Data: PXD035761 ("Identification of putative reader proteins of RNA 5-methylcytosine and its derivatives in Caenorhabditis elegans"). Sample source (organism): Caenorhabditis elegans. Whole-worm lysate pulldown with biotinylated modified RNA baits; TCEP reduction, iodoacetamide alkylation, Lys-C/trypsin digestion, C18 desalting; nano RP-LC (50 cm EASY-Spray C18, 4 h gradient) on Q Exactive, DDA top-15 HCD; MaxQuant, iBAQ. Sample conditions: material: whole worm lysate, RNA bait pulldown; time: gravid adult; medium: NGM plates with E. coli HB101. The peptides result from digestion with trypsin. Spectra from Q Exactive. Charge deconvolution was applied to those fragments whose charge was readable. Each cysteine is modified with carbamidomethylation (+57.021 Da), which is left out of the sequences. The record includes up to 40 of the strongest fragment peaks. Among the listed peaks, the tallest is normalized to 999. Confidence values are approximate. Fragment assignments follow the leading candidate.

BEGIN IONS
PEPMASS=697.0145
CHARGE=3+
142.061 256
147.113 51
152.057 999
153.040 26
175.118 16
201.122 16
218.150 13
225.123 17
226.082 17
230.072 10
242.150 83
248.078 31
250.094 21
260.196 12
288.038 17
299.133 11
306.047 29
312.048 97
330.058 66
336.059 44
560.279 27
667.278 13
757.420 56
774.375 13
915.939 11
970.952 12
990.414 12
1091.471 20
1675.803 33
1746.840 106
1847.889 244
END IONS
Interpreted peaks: y1 +K = 147.11, y2 +A = 218.15, y7 = 757.42, y13^2 = 774.38, y14 +Q = 1675.80, y15 +A = 1746.84, y16 +T = 1847.89, b2 +LQ = 242.15, y2-17 = 201.12, y16-17^2 = 915.94, b2-17 = 225.12, internal-PSN = 299.13
Suggested sequence: LQTAQEENFRDPSNLQAK (confidence 90%)
Formula: C88H141N27O32
Precursor mass error: -0.9 ppm
Backbone bonds with an ion: 7 of 17
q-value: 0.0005
Protein match: Spectrin alpha chain (spc-1, Q21408)
Location: 81-98
Stretches of unproven order: L1-Q2, E6-D11, P12-Q16